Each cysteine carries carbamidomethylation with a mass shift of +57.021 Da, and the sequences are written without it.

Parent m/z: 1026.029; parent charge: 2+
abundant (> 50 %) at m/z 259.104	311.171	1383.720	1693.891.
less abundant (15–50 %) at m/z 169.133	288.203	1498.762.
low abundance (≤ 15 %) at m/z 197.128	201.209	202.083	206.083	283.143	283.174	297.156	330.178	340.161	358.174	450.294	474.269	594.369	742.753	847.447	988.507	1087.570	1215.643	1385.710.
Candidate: SNGVPVNPAQVNSAEIADLR
Certainty: very likely
Modified residues: none
Molecular formula: C86H143N27O31
Monoisotopic mass: 2050.0443 Da
Share of listed intensity explained: 92%
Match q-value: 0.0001
Protein: NodB homology domain-containing protein (NVIE_025530, A0A060HMV5)
Measured neutral mass: 2050.043 Da
Fragment matches: y2 = 288.203, y4 = 474.269, y9 = 988.507, y10 = 1087.570, y11 = 1215.643, y13 = 1383.720, y16 = 1693.891, y16^2 = 847.447, b2 = 202.083, b3 = 259.104, b4 = 358.174, b4-H2O = 340.161, a4 = 330.178, int. VP-CO = 169.133, int. VP = 197.128, int. PAQ = 297.156, int. PVN = 311.171

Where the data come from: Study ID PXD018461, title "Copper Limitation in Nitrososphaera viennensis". This one is from Nitrososphaera viennensis EN76. Protease used: trypsin. Spectra were acquired on Q Exactive Plus. Charge deconvolution was applied to those fragments whose charge was readable.